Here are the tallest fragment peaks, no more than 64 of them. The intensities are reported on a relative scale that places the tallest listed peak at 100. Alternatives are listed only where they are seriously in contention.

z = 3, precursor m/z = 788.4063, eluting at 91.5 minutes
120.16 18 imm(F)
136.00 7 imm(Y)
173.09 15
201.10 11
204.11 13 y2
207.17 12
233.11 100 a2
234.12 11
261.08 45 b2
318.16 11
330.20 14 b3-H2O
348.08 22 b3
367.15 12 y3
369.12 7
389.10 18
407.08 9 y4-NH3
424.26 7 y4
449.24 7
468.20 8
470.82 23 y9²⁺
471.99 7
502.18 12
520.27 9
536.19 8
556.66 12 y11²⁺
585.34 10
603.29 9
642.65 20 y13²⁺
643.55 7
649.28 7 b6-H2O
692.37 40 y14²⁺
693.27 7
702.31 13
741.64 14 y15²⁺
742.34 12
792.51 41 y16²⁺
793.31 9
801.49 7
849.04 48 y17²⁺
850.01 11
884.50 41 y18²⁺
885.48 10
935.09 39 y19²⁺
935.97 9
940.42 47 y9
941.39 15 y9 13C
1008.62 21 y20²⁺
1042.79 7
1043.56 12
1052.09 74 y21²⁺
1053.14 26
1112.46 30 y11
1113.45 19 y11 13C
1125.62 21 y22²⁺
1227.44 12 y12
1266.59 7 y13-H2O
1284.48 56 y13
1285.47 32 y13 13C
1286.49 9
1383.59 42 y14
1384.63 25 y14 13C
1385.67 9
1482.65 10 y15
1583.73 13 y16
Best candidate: IFSFTALTVVGDGN(deam)GRVGFGYGK, probability 90%
PTMs: deamidation on N14
Explained intensity: 76%
Order not fixed by the main ion series: G13-N14, G15-F19, G22-K23

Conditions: Digestion was done with trypsin. MS instrument: Orbitrap Fusion | fragmentation: HCD. Fragment m/z values are accurate only to about 0.5.